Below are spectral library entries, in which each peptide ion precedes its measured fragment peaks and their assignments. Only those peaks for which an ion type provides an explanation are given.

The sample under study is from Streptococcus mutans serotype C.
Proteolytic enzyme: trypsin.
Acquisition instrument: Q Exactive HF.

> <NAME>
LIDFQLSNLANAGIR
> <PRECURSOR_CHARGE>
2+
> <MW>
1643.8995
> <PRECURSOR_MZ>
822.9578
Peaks
{120.081, 0.235} = immonium F,
{175.118, 0.190} = y1+,
{199.180, 0.593} = a2+,
{227.174, 0.215} = b2+,
{235.107, 0.184} = DF-CO internal,
{263.103, 0.138} = DF internal,
{276.134, 0.163} = FQ internal,
{288.202, 0.158} = y2+,
{342.202, 0.403} = b3+,
{345.223, 0.078} = y3+,
{391.160, 0.230} = DFQ internal,
{416.261, 0.096} = y4+,
{504.244, 0.139} = IDFQ internal,
{530.303, 0.154} = y5+,
{601.342, 0.272} = y6+,
{617.324, 0.093} = b5+,
{714.427, 0.168} = y7+,
{828.468, 0.294} = y8+,
{898.473, 0.074} = y9-NH3+,
{915.499, 1.000} = y9+,
{1028.582, 0.779} = y10+,
{1139.612, 0.099} = y11-NH3+,
{1156.636, 0.324} = y11+,
{1303.716, 0.162} = y12+,
{1418.734, 0.331} = y13+
Confidence in the match: 99%

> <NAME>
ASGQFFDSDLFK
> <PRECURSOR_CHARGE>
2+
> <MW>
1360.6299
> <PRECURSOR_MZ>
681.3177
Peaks
{101.071, 0.371} = immonium Q,
{120.080, 0.789} = immonium F,
{129.102, 0.725} = y1-H2O+,
{130.086, 0.254} = y1-NH3+,
{131.081, 0.342} = a2+,
{141.065, 0.209} = b2-H2O+,
{145.060, 0.177} = SG internal,
{147.112, 0.484} = y1+,
{159.076, 0.671} = b2+,
{186.087, 0.711} = GQ internal,
{198.087, 0.173} = b3-H2O+,
{273.118, 0.240} = SGQ internal,
{294.180, 0.397} = y2+,
{344.156, 0.180} = b4+,
{407.262, 0.181} = y3+,
{431.175, 0.161} = DSDL internal,
{609.322, 0.460} = y5+,
{724.348, 0.685} = y6+,
{871.413, 0.915} = y7+,
{1018.482, 1.000} = y8+
Confidence in the match: 90%

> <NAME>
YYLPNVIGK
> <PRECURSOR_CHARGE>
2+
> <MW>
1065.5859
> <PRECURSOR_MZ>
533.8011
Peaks
{84.081, 0.076} = immonium K-NH3,
{86.097, 0.258} = immonium L/I,
{129.102, 0.159} = y1-H2O+,
{136.076, 1.000} = immonium Y,
{147.113, 0.028} = y1+,
{204.133, 0.023} = y2+,
{212.103, 0.138} = PN internal,
{299.138, 0.708} = a2+,
{311.171, 0.323} = PNV internal,
{314.194, 0.032} = y6++,
{317.217, 0.108} = y3+,
{327.134, 0.265} = b2+,
{416.283, 0.026} = y4+,
{424.255, 0.156} = LPNV internal,
{627.381, 0.416} = y6+,
{740.465, 0.193} = y7+,
{903.532, 0.032} = y8+
Confidence in the match: 99%

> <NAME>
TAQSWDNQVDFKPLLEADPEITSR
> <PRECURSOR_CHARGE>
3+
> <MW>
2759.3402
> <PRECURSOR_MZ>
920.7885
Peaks
{198.087, 0.039} = QS-H2O internal,
{200.103, 0.037} = AQ internal,
{211.143, 0.079} = PL internal,
{216.098, 0.058} = QS internal,
{243.107, 0.033} = NQ internal,
{276.171, 0.055} = FK internal,
{301.150, 0.071} = b3+,
{324.227, 0.036} = PLL internal,
{343.161, 0.032} = QVD internal,
{358.135, 0.044} = DNQ internal,
{363.201, 0.038} = y3+,
{370.172, 0.040} = b4-H2O+,
{388.183, 0.054} = b4+,
{457.204, 0.047} = DNQV internal,
{476.282, 0.085} = y4+,
{639.335, 0.043} = PLLEAD internal,
{670.856, 0.062} = y12++,
{702.378, 1.000} = y6+,
{734.899, 0.042} = y13++,
{735.405, 0.043} = y13++ 13C,
{808.439, 0.036} = y14++,
{817.403, 0.099} = y7+,
{888.444, 0.163} = y8+,
{915.499, 0.039} = y16++,
{1017.484, 0.199} = y9+,
{1036.534, 0.052} = y18++,
{1094.053, 0.059} = y19++,
{1130.570, 0.165} = y10+,
{1187.094, 0.050} = y20++,
{1230.600, 0.087} = y21++,
{1243.646, 0.054} = y11+,
{1340.705, 0.781} = y12+,
{1468.796, 0.070} = y13+,
{1615.870, 0.081} = y14+,
{1730.900, 0.064} = y15+
Confidence in the match: 99%